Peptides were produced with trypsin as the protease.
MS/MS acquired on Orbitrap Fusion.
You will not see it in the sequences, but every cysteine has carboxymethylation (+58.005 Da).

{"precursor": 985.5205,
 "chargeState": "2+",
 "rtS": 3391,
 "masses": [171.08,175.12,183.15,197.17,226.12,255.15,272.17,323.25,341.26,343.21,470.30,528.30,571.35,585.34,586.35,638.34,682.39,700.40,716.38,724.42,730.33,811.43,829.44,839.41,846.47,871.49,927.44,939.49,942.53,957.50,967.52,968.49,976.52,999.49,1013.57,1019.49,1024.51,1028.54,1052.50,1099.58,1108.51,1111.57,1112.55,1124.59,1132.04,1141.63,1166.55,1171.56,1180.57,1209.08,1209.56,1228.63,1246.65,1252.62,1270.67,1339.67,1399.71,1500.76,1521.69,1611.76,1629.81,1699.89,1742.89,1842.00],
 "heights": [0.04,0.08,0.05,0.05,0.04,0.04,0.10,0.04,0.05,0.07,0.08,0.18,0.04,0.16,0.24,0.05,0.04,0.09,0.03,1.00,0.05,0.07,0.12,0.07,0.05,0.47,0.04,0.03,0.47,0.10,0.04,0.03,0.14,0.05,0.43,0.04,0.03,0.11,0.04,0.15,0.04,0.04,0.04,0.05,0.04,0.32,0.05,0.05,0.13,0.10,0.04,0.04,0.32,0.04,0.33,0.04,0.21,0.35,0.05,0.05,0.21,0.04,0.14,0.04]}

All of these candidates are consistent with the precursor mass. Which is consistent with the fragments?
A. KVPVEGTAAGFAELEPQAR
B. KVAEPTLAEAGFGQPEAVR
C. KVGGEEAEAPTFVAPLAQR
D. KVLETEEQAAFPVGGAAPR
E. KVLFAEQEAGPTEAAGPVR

Answer: D
Ion types: b and y; matched: 2 for A, 3 for B, 2 for C, 23 for D and 4 for E.

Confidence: very strong
Annotation: y8 at 724.42, y9 at 871.49, y10 at 942.53, y11 at 1013.57, y15 at 1500.76, y13 at 1270.67, y12 at 1141.63, b11 at 1246.65, y16 at 1629.81, y14 at 1399.71, y6 at 528.30, b10 at 1099.58, y17 at 1742.89, prec-18(2+) at 976.52, b7 at 829.44, b9 at 1028.54, y2 at 272.17, b8 at 957.50, b6 at 700.40, y1 at 175.12, b4 at 470.30, b7-18 at 811.43, y3 at 343.21, b3 at 341.26, y12-17 at 1124.59, b6-18 at 682.39, b11-18 at 1228.63, b5 at 571.35, y2-17 at 255.15, b3-18 at 323.25, b8-18 at 939.49